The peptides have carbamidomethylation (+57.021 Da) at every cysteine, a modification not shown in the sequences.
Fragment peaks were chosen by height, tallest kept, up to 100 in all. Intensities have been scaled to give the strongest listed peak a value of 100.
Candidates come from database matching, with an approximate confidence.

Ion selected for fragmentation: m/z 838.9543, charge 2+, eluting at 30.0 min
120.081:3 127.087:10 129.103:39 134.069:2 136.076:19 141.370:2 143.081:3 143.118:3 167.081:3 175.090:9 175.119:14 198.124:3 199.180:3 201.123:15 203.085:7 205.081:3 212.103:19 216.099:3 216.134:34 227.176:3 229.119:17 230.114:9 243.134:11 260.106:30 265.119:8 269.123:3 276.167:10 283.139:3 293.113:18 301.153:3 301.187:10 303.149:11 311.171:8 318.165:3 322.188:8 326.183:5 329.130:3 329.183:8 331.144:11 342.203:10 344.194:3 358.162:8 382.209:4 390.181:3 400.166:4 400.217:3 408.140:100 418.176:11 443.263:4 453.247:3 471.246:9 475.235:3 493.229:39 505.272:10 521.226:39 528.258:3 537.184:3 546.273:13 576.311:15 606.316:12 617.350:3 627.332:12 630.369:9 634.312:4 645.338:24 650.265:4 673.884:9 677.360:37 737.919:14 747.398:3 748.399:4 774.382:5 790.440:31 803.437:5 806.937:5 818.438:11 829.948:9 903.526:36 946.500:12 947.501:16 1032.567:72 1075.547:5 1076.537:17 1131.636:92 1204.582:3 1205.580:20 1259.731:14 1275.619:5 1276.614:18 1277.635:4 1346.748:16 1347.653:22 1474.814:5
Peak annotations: 1131.64 y11 | 1032.57 y10 | 677.36 y7 | 903.53 y9 | 216.13 internal SK | 790.44 y8 | 260.11 b3 | 645.34 b7 | 229.12 internal VE | 576.31 y6 | 201.12 internal VE-28 | 175.12 y1 | 737.92 y15(2+) | 1259.73 y12 | 546.27 b6 | 627.33 b7-18 | 331.14 b4 | 418.18 b5 | 303.15 a4 | 243.13 internal EL | 342.20 internal VEL | 505.27 y5 | 829.95 prec-18(2+) | 175.09 a2 | 673.88 y13(2+) | 630.37 y12(2+) | 203.09 b2 | 1474.81 y15 | 774.38 b8 | 803.44 y16(2+) | 443.26 y9-18(2+) | 400.17 b5-18 | 216.10 internal GAS | 344.19 internal GASK | 227.18 internal LL | 199.18 internal LL-28 | 390.18 a5 | 198.12 internal SK-18 | 528.26 b6-18
Proposed peptide: AMGASKVELLTAGTTAR
Posterior probability: 0.99
Mods: none | Formula: C70H125N21O24S | Matched intensity: 51% | Bond coverage: 13 of 16 | Protein match: Lipoprotein (MXAN_6720, Q1CXN6) | Residues: 75-91 | Protein's organism: Myxococcus xanthus | Order not fixed by the main ion series: G13-A16
Probably mixed in: ASAVAAEEGAAATLGETR, 2+, precursor 837.92. Ions: 230.11 b3 | 276.17 y2 | 329.18 b4 | 400.22 b5 | 747.40 y7 | 818.44 y8 | 946.50 y10 | 1204.58 y12 | 1275.62 y13

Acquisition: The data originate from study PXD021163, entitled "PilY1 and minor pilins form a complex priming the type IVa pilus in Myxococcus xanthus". Sample organism: Myxococcus xanthus DK 1622. The enzyme used for digestion was trypsin. The peptides were measured on Q Exactive.